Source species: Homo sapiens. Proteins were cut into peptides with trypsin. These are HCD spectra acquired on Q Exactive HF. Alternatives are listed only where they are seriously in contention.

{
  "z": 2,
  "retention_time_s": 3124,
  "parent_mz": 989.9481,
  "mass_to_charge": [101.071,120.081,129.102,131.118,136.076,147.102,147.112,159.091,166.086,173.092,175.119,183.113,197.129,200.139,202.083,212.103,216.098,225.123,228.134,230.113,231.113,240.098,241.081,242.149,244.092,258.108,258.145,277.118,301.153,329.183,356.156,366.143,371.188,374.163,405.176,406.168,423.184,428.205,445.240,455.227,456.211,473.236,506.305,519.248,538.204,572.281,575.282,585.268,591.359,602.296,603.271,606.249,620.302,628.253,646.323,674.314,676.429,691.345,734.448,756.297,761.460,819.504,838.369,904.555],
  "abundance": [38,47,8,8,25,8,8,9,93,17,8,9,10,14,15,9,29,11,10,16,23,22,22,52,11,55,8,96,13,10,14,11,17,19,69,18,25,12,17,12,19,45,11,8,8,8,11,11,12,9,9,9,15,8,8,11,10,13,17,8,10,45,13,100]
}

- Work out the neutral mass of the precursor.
  (m/z − 1.00728) × 2 = 1977.882 Da.

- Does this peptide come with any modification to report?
  Yes, the following: oxidation on M8.

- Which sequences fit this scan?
  ATSNVFAM[+15.9949]FDQSQIQEF
Probability: 99%

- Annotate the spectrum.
  277.118: y2-H2O
166.086: y1
405.176: y3-H2O
258.108: int QE
242.149: int QI
120.081: imm(F)
473.236: b5
101.071: imm(Q)
216.098: int QS
423.184: y3
240.098: int QE-H2O
374.163: b4
456.211: b5-NH3
406.168: y3-NH3
445.240: a5
173.092: b2
230.113: int QE-CO
620.302: b6
202.083: int SN
356.156: b4-H2O
838.369: b8
691.345: b7
301.153: int SNV
455.227: b5-H2O
674.314: b7-NH3
244.092: int DQ
329.183: int SQI
602.296: b6-H2O
603.271: b6-NH3
646.323: y5-H2O
519.248: y4-NH3

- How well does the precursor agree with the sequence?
  The calculated m/z is 989.9462, so the error is +1.9 ppm.

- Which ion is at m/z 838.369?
  Peak at m/z 838.369, assigned b8: the first 8 residues (ATSNVFAM), charge 1+.

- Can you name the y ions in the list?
  y1 and y3.

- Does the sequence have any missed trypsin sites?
  No, none.